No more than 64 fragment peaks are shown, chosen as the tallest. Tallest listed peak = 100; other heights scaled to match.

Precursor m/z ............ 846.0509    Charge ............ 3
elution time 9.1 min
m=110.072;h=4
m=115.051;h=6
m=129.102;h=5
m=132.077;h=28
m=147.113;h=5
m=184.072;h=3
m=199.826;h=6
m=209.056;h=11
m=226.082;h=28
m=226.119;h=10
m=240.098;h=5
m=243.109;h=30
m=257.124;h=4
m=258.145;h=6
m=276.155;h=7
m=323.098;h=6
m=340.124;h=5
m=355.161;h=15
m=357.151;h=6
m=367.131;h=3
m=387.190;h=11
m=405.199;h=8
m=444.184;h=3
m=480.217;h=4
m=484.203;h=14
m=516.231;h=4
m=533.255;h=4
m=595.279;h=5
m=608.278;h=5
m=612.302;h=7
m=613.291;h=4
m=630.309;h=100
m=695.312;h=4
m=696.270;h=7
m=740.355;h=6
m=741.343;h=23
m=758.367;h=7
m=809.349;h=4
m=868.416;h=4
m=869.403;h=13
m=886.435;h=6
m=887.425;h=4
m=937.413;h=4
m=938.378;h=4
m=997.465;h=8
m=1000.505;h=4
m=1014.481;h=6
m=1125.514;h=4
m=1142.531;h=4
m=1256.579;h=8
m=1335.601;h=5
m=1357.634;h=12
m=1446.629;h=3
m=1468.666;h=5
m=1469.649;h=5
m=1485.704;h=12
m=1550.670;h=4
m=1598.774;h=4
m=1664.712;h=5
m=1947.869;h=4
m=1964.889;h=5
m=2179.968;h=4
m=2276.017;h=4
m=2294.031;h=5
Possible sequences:
- NQNSQGDGHIQTNQQQQPQEEK: 0.99
Modifications: none; Molecular formula: C100H158N36O42; Monoisotopic mass: 2535.1334 Da; Precursor mass error: -1.0 ppm; Intensity explained: 77%; Bonds covered: 18 of 21; Order taken from the database: N1-Q2, G6-G8
Peak annotations:
mz,ion
110.07,imm(H)
129.10,y(1)-H2O+
147.11,y(1)+
226.08,b(2)-NH3+
226.12,internal QP
243.11,b(2)+
257.12,internal QQ
258.15,y(2)-H2O+
276.16,y(2)+
340.12,b(3)-NH3+
355.16,internal PQE
357.15,b(3)+
387.19,y(3)-H2O+
405.20,y(3)+
444.18,b(4)+
484.20,internal PQEE
516.23,y(4)-NH3+
533.26,y(4)+
612.30,y(5)-H2O+
613.29,y(5)-NH3+
630.31,y(5)+
740.36,y(6)-H2O+
741.34,y(6)-NH3+
758.37,y(6)+
868.42,y(14)++
869.40,y(7)-NH3+
886.44,y(7)+
938.38,b(9)+
997.47,y(8)-NH3+
1014.48,y(8)+
1125.51,y(9)-NH3+
1142.53,y(9)+
1256.58,y(10)+
1357.63,y(11)+
1468.67,y(12)-NH3+
1485.70,y(12)+
1598.77,y(13)+
1947.87,y(17)-NH3+
1964.89,y(17)+
2179.97,y(19)+
2276.02,y(20)-H2O+
2294.03,y(20)+

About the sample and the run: Species sampled: Apis mellifera. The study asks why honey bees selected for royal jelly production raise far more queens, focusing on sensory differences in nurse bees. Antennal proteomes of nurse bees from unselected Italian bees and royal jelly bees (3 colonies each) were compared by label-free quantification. The enzyme used for digestion was trypsin. Data were collected on Q Exactive.